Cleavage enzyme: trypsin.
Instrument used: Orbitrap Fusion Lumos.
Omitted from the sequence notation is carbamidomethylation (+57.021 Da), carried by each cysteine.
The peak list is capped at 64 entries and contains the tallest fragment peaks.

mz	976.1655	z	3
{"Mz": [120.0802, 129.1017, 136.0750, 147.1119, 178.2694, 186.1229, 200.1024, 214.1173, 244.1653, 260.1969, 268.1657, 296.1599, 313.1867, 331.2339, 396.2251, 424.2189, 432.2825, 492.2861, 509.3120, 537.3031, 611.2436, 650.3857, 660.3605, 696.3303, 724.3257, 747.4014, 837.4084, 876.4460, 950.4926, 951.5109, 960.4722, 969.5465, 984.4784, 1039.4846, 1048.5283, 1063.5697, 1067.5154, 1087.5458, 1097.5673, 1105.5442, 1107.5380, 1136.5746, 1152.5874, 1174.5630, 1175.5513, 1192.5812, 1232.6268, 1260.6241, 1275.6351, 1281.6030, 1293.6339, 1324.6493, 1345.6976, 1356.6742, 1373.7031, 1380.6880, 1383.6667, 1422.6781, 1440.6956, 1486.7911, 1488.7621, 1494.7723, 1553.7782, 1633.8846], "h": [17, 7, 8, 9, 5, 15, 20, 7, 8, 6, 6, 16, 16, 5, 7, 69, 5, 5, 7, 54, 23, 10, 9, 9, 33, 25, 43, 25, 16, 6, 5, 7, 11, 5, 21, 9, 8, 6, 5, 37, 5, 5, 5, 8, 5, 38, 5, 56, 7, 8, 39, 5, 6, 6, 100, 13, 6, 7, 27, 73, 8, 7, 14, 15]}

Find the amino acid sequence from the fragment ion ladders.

The neutral mass is 2925.475 Da for the 3+ precursor at m/z 976.1655.

y-ion series, C-terminus onward, starting at 19.018 (water plus a proton):
y1 147.1119: +128.0941 = K
y2 260.1969: +113.0850 = L/I
y3 331.2339: +71.0370 = A
y4 432.2825: +101.0486 = T
y6 660.3605: +228.0780 = a gap (could be M + P, or N + N, in either order)
y7 747.4014: +87.0409 = S
y8 876.4460: +129.0446 = E
y10 1048.5283: +172.0823 = a gap (could be A + T, in either order)
y11 1105.5442: +57.0159 = G
y12 1192.5812: +87.0370 = S
y13 1293.6339: +101.0527 = T
y14 1440.6956: +147.0617 = F
y15 1553.7782: +113.0826 = L/I
From the final y ion to the full peptide (MH+): 1372.70 = unidentified residues

The b ladder begins at 1.007 (a proton) and is read from the N-terminus:
b(n) 296.1599: +295.1526 = unidentified residues
b(n) 424.2189: +128.0590 = Q
b(n) 537.3031: +113.0842 = L/I
b(n) 650.3857: +113.0826 = L/I
b(n) 1260.6241: +610.2384 = unidentified residues
b(n) 1373.7031: +113.0790 = L/I
b(n) 1486.7911: +113.0880 = L/I

Result: <gap 295.1526>QLL<gap 610.2384>LLFTSG<gap 172.0823>ES<gap 228.0780>TALK, incomplete where a mass is shown. L is written for L/I.

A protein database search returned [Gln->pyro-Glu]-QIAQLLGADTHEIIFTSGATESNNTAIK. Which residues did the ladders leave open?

The gap of 295.1526 is [Gln->pyro-Glu]-QIA, calculated 295.153.
The gap of 610.2384 is GADTHE, calculated 610.235.
The gap of 172.0823 is AT, calculated 172.085.
The gap of 228.0780 is NN, calculated 228.086.
The whole peptide comes to 2925.472 Da, against 2925.475 measured.

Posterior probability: 99%
Labelled peaks: {"147.1119": "y1", "260.1969": "y2", "331.2339": "y3", "432.2825": "y4", "660.3605": "y6", "747.4014": "y7", "876.4460": "y8", "1048.5283": "y10", "1105.5442": "y11", "1192.5812": "y12", "1293.6339": "y13", "1440.6956": "y14", "1553.7782": "y15", "296.1599": "b3", "424.2189": "b4", "537.3031": "b5", "650.3857": "b6", "1260.6241": "b12", "1373.7031": "b13", "1486.7911": "b14", "129.1017": "y1-H2O", "960.4722": "y9-NH3", "1087.5458": "y11-H2O", "1174.5630": "y12-H2O", "1175.5513": "y12-NH3", "1422.6781": "y14-H2O", "1356.6742": "b13-NH3", "268.1657": "a3", "396.2251": "a4", "509.3120": "a5", "1232.6268": "a12", "200.1024": "int. AQ", "313.1867": "int. IAQ", "120.0802": "Imm-F"}